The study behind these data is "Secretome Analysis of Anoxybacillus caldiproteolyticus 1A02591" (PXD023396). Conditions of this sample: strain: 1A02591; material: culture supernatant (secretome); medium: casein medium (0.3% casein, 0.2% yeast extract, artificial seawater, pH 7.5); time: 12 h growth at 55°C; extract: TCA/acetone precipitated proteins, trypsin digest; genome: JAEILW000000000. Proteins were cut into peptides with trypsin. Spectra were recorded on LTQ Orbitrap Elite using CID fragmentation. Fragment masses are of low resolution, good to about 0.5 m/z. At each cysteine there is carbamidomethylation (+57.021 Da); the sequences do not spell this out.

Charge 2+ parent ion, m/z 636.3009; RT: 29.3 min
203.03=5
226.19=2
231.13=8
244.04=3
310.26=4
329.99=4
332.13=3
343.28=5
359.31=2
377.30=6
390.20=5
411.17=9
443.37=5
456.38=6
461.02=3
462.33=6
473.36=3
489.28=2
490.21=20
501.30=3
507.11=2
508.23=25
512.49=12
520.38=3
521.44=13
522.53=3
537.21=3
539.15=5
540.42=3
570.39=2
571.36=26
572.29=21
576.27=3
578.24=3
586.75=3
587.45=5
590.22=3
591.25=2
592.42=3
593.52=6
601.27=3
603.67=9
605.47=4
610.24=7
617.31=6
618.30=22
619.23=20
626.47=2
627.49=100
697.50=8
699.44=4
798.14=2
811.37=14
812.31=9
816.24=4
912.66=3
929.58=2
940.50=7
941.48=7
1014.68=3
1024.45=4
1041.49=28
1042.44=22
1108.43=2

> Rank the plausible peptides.
VMTENSAQTYK
Reliability: 99%

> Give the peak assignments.
203.03,a2
231.13,b2
310.26,y2
332.13,b3
411.17,y3
512.49,y9-18^2
521.44,y9^2
539.15,y4
592.42,y5-18
610.24,y5
627.49,parent-18^2
697.50,y6
811.37,y7
812.31,y7 isotope
940.50,y8
1024.45,y9-17
1041.49,y9
1042.44,y9 isotope
1108.43,b10-17

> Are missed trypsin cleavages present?
It has none.

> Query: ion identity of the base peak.
It is parent-18^2 at m/z 627.49: the whole peptide after loss of water.

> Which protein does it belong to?
Dihydrolipoyl dehydrogenase (HNR31_000918, A0A7W0BXL3), residues 129 to 139.